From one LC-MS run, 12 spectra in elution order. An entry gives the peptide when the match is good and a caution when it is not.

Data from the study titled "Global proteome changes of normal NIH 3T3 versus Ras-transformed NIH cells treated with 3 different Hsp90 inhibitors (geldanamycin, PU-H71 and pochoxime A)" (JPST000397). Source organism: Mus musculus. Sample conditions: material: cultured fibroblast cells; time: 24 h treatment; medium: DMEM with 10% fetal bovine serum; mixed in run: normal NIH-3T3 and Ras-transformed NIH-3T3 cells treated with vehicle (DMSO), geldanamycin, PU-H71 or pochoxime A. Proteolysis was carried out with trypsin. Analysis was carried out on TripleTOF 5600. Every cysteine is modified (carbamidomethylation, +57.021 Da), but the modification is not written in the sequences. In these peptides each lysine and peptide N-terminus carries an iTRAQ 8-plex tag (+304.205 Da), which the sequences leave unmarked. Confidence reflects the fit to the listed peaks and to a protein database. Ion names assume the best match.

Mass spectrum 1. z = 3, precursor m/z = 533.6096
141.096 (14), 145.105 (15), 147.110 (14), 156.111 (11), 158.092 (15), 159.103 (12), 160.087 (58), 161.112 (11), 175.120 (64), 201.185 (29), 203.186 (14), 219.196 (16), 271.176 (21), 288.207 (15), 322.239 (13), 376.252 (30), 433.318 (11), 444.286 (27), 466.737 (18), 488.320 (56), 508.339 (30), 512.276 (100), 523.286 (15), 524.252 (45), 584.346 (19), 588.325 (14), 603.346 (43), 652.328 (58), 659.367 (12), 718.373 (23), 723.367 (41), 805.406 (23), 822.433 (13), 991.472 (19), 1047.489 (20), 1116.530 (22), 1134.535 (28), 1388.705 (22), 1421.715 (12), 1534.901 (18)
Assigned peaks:
175.12 → y1+ +R
288.21 → y2+ +L
488.32 → y4+ +SI
603.35 → y5+ +D
718.37 → y6+ +D
805.41 → y7+ +S
991.47 → y9+ +GE
158.09 → y1-NH3+
271.18 → y2-NH3+
1134.54 → b8-CH4SO+
433.32 → a1+
512.28 → p-CH4SO+++
First choice: RM[Oxidation]GESDDSILR
P(correct): 99%
Share of listed intensity explained: 40%

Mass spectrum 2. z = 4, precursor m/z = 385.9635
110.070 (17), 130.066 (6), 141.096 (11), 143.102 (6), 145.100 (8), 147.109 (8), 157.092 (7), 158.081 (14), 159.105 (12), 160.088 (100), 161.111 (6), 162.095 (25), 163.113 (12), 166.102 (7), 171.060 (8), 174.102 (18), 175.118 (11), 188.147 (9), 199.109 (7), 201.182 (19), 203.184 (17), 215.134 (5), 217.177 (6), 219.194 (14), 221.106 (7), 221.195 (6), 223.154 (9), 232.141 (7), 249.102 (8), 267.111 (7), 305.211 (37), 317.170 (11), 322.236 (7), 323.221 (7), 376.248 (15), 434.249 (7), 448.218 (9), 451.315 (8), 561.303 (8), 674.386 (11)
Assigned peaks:
175.12 → y1+ +R
232.14 → y2+ +G
448.22 → y4+ +SE
561.30 → y5+ +I
674.39 → y6+ +I
376.25 → b1+ +A
110.07 → imm. H
305.21 → whole tag
First choice: AQPEHIISEGR
P(correct): 99%
Share of listed intensity explained: 22%

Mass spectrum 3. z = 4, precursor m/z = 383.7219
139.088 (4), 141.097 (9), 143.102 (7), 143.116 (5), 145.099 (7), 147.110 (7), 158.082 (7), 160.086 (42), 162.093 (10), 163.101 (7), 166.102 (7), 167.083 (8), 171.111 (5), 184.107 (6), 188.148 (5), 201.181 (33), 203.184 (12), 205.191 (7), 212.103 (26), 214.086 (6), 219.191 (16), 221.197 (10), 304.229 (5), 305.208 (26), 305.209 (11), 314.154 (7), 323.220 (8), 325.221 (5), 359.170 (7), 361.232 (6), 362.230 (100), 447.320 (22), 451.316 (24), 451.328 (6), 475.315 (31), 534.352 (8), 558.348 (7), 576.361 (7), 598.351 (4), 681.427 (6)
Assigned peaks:
451.32 → y1+ +K
598.35 → y2+ +M[Oxidation]
362.23 → b1+ +G
475.32 → b2+ +I
576.36 → b3+ +T
534.35 → y2-CH4SO+
558.35 → b3-H2O+
447.32 → a2+
359.17 → int(PNF)
305.21 → whole tag
First choice: GITPNFM[Oxidation]K
P(correct): 99%
Share of listed intensity explained: 41%

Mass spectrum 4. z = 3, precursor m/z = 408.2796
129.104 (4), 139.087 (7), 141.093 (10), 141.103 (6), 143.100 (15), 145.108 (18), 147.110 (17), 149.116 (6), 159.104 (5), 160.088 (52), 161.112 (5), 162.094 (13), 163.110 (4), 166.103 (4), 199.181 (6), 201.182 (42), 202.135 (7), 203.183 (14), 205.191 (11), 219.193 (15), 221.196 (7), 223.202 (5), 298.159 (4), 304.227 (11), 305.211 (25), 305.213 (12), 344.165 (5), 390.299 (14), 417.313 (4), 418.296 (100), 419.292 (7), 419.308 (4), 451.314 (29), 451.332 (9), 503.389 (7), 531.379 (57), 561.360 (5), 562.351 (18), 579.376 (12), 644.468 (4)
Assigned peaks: no ion series assigned
First choice: unassigned

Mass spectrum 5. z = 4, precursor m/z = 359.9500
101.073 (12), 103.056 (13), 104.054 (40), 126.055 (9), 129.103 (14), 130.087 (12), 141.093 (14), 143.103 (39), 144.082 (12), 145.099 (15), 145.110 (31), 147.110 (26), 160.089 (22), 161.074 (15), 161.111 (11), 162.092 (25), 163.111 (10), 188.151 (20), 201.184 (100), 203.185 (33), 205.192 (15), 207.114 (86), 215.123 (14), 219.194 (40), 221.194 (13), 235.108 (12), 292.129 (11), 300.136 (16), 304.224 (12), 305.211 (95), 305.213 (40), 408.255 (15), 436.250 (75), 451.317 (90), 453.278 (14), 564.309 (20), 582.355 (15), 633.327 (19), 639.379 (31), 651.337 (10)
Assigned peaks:
451.32 → y1+ +K
582.36 → y2+ +M
639.38 → y3+ +G
436.25 → b1+ +M
564.31 → b2+ +Q
651.34 → b3+ +S
633.33 → b3-H2O+
408.26 → a1+
292.13 → int(SFG)
104.05 → imm. M
305.21 → whole tag
First choice: MQSFGMK
P(correct): 99%
Share of listed intensity explained: 38%

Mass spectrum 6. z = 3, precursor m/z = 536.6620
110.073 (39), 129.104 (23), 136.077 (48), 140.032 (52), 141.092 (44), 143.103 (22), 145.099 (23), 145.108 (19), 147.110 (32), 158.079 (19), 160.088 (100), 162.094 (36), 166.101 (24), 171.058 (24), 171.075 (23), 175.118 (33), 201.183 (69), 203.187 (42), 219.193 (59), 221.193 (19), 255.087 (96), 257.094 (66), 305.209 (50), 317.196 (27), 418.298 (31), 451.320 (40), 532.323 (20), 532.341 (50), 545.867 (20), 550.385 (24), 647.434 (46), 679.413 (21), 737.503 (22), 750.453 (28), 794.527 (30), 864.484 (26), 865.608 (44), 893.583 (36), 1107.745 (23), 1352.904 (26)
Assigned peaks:
451.32 → y1+ +K
550.39 → y2+ +V
647.43 → y3+ +P
418.30 → b1+ +L
532.34 → b2+ +N
679.41 → b3+ +F
750.45 → b4+ +A
864.48 → b5+ +N
First choice: LNFANPPVK
P(correct): 99%
Share of listed intensity explained: 18%

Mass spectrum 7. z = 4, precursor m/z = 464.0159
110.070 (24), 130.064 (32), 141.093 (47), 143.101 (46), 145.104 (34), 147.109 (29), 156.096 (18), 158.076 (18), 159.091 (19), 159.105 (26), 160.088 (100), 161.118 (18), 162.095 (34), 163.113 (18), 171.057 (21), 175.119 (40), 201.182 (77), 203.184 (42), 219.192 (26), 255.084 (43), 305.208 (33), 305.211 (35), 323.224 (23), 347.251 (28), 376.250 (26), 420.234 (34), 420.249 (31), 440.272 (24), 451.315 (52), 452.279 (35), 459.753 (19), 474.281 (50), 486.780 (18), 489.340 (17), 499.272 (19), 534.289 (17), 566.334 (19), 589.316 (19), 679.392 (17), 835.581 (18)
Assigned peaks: no ion series assigned
First choice: unassigned

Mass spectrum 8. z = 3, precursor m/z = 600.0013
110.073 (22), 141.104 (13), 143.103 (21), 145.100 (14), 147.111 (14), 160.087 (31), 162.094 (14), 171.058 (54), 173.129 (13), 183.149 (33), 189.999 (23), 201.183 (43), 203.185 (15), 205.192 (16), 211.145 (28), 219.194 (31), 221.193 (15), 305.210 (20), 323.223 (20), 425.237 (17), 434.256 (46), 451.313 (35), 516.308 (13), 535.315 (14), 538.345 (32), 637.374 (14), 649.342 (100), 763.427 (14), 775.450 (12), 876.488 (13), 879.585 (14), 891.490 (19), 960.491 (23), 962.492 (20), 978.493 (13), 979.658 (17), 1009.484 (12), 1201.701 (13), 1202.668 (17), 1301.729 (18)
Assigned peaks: no ion series assigned
First choice: unassigned

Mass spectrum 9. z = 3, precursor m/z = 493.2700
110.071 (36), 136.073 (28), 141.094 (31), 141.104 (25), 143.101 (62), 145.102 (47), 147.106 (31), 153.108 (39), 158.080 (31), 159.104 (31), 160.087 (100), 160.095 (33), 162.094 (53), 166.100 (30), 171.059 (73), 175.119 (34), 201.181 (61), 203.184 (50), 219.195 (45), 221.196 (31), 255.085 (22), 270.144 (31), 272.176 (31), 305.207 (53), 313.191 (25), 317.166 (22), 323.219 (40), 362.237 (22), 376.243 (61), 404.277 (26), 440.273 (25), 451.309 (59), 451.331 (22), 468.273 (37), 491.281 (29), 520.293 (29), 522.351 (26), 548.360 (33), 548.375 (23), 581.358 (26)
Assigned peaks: no ion series assigned
First choice: unknown

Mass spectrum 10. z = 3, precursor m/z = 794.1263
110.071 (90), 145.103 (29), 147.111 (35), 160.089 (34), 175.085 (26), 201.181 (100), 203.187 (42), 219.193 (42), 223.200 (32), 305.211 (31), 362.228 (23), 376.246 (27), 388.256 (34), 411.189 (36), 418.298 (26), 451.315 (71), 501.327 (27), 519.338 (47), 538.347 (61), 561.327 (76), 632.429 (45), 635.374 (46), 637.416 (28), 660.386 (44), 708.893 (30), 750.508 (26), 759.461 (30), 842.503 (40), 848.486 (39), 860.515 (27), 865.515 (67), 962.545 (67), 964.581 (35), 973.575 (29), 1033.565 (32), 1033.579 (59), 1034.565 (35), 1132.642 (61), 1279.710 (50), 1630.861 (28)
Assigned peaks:
451.32 → y1+ +K
538.35 → y2+ +S
637.42 → y3+ +V
750.51 → y4+ +L
865.52 → y5+ +D
964.58 → y6+ +V
519.34 → b2+ +TL
632.43 → b3+ +I
848.49 → b5+ +SE
962.55 → b6+ +N
1033.58 → b7+ +A
1132.64 → b8+ +V
1279.71 → b9+ +F
708.89 → b10++ +H
1630.86 → b12+ +VD
501.33 → b2-H2O+
110.07 → imm. H
305.21 → whole tag
First choice: TLISENAVFHVDLVSK
P(correct): 99%
Share of listed intensity explained: 51%

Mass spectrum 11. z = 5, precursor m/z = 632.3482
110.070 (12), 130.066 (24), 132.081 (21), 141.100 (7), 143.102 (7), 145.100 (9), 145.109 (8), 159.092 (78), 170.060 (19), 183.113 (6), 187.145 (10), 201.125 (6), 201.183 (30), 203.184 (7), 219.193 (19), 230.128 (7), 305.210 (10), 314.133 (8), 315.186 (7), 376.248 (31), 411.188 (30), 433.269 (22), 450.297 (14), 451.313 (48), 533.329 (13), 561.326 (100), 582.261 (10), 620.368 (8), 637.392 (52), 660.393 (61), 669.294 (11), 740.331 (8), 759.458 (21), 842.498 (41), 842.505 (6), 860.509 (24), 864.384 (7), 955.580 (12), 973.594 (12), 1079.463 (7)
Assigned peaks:
451.31 → y1+ +K
637.39 → y2+ +W
376.25 → b1+ +A
433.27 → b2+ +G
561.33 → b3+ +Q
660.39 → b4+ +V
759.46 → b5+ +V
860.51 → b6+ +T
973.59 → b7+ +I
620.37 → y2-NH3+
842.51 → b6-H2O+
955.58 → b7-H2O+
533.33 → a3+
314.13 → int(PTD)
411.19 → int(PPTD)
110.07 → imm. H
159.09 → imm. W
305.21 → whole tag
First choice: AGQVVTIWASGAGATHSPPTDLVWK
P(correct): 90%
Share of listed intensity explained: 66%

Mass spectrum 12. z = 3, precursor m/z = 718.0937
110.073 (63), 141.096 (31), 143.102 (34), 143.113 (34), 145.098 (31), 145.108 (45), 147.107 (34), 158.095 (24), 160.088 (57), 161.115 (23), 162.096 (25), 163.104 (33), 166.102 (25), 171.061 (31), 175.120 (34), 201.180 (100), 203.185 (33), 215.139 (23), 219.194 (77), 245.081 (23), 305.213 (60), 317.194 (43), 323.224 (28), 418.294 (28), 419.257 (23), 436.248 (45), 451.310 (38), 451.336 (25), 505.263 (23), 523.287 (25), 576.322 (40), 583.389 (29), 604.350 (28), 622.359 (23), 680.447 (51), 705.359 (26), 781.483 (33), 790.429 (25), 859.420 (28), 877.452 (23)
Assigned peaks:
175.12 → y1+ +R
576.32 → b3+ +GVD
705.36 → b4+ +E
877.45 → b6+ +AT
158.10 → y1-NH3+
305.21 → whole tag
First choice: GVDEATIIDILTKR
P(correct): 90%
Share of listed intensity explained: 15%